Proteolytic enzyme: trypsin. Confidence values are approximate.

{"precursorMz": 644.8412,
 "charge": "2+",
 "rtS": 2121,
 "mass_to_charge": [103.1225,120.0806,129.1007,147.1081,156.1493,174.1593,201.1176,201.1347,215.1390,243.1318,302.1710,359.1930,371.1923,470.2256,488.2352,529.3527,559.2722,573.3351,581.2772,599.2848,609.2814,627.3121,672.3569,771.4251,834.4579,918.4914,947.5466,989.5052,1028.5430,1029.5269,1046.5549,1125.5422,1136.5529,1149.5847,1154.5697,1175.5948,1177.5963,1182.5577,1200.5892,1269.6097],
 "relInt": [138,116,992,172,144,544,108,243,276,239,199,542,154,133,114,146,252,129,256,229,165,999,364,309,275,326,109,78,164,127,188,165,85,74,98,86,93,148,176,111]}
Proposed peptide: IEQFVLAEPDK
Certainty: 99%
Modifications: none
Chemical formula: C59H93N13O19
Precursor mass error: -2.5 ppm
Neutral mass: 1287.668 Da
Residues the ladder does not order: P9-K11
Ion assignments:
120.0806	imm. F
129.1007	y1-H2O
215.1390	a2
243.1318	b2
359.1930	y3
371.1923	b3
470.2256	y4-H2O
488.2352	y4
559.2722	y5
672.3569	y6
771.4251	y7
918.4914	y8
1028.5430	y9-H2O
1029.5269	y9-NH3
1046.5549	y9
1125.5422	b10-NH3
1175.5948	y10